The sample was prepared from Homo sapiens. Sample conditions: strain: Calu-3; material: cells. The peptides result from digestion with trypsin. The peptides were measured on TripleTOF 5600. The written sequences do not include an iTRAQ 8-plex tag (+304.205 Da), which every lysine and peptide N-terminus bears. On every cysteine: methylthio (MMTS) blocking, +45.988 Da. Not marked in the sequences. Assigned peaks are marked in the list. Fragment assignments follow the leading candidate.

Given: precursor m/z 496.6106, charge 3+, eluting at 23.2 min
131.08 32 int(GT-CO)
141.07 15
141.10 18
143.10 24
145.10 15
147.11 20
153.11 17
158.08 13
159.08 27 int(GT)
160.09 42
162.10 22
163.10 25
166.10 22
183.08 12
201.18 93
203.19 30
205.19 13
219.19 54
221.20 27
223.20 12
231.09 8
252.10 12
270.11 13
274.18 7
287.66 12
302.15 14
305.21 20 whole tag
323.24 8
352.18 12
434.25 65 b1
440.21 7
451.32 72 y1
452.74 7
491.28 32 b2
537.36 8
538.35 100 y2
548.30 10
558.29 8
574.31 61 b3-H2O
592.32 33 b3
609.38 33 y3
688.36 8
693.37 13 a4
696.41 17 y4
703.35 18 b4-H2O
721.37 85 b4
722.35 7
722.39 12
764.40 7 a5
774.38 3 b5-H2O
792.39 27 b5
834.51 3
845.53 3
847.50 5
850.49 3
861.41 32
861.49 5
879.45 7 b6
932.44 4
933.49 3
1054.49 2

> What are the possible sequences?
EGTEASASK
Probability: 0.99

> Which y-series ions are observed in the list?
y1, y2, y3 and y4.

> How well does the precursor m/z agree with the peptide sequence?
The calculated m/z comes out at 496.6102, for an error of +0.7 ppm.